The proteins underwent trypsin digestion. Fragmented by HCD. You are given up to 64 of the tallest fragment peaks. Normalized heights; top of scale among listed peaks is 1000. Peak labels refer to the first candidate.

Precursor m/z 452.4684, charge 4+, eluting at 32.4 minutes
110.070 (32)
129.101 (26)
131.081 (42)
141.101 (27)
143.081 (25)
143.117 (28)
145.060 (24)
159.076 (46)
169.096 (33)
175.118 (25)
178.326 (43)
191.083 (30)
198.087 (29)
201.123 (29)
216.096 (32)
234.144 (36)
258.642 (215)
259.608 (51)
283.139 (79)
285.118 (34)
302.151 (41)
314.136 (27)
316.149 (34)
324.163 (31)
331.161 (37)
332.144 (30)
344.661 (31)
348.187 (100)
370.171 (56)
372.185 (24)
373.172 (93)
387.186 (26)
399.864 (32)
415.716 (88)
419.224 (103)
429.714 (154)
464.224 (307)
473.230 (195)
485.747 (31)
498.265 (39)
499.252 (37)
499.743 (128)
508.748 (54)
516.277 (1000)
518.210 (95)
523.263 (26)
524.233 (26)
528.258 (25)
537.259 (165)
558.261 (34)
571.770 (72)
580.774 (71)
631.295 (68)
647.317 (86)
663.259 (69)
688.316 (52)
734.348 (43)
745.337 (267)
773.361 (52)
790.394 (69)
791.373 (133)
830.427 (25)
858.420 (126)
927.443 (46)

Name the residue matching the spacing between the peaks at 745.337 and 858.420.
Measured gap 113.083 versus residue mass 113.084: a match to leucine or isoleucine (L/I).

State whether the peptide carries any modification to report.
No, none.

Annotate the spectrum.
110.070 = immonium H; 129.101 = y1-H2O; 131.081 = SA-CO internal; 141.101 = PA-CO internal; 145.060 = GS internal; 159.076 = SA internal; 169.096 = PA internal; 198.087 = SAG-H2O internal; 201.123 = IS internal; 216.096 = SAG internal; 234.144 = y2; 258.642 = y5^2+; 259.608 = b5^2+; 283.139 = PAN internal; 314.136 = b3-H2O; 316.149 = b6^2+; 324.163 = y6^2+; 331.161 = y3-NH3; 332.144 = b3; 344.661 = b7^2+; 348.187 = y3; 370.171 = PANS internal; 373.172 = b8^2+; 387.186 = y8-H2O^2+; 419.224 = y4; 429.714 = b9^2+; 464.224 = b10-H2O^2+; 473.230 = b10^2+; 498.265 = y5-H2O; 499.252 = y5-NH3; 499.743 = b11-H2O^2+; 508.748 = b11^2+; 516.277 = y5; 518.210 = b5; 528.258 = b12-H2O^2+; 537.259 = b12^2+; 571.770 = b13-H2O^2+; 580.774 = b13^2+; 631.295 = b6; 647.317 = y6; 688.316 = b7; 734.348 = y7; 745.337 = b8; 773.361 = y8-H2O; 791.373 = y8; 830.427 = a9; 858.420 = b9; 927.443 = b10-H2O

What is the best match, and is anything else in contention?
GHHADIGGISAGSMPANSK, probability 99%

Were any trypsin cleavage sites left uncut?
No missed cleavages.

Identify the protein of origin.
Cytoplasmic protein (AAT19DRAFT_16011, A0A2T0A5G9, Rhodotorula toruloides), residues 147 to 165 (shared; other genes: 1).

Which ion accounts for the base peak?
The ion y5 accounts for m/z 516.277: the last 5 residues (PANSK), charge 1+.

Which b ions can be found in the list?
b3, b5, b6, b7, b8, b9, b10, b11, b12 and b13.